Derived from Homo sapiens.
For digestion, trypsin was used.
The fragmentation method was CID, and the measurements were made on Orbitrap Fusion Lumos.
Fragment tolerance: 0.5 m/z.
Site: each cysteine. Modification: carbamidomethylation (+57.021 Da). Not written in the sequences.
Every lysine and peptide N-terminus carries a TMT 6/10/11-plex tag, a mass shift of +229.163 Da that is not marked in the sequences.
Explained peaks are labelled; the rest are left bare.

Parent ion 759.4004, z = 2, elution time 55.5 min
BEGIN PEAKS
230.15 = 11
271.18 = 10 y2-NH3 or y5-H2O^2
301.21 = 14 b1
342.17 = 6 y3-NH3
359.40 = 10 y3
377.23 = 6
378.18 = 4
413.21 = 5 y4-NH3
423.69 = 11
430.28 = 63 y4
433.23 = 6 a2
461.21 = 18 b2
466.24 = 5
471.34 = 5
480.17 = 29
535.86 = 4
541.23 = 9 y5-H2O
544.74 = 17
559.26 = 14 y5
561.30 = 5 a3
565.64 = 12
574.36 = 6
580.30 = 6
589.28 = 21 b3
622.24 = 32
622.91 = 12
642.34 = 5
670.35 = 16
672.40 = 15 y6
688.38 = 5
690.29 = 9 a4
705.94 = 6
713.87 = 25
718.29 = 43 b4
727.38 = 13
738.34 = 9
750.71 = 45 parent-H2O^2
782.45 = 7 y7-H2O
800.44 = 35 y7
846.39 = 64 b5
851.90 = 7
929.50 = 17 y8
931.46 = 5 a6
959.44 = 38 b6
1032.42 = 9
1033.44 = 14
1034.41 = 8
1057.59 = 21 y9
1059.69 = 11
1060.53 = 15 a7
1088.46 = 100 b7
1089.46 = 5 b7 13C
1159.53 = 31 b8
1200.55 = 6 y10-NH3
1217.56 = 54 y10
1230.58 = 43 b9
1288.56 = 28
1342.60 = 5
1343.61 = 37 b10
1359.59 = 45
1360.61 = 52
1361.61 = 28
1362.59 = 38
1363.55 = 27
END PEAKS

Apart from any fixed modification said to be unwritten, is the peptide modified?
No, none.

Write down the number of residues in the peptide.
Number of residues: 11.

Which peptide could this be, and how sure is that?
1. ACQEQIEAALR (confidence 0.99)

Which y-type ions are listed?
y3, y4, y5, y6, y7, y8, y9 and y10.

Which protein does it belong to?
G1/S-specific cyclin-D3 (CCND3, P30281), residues 242 to 252.

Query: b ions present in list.
b1, b2, b3, b4, b5, b6, b7, b8, b9 and b10.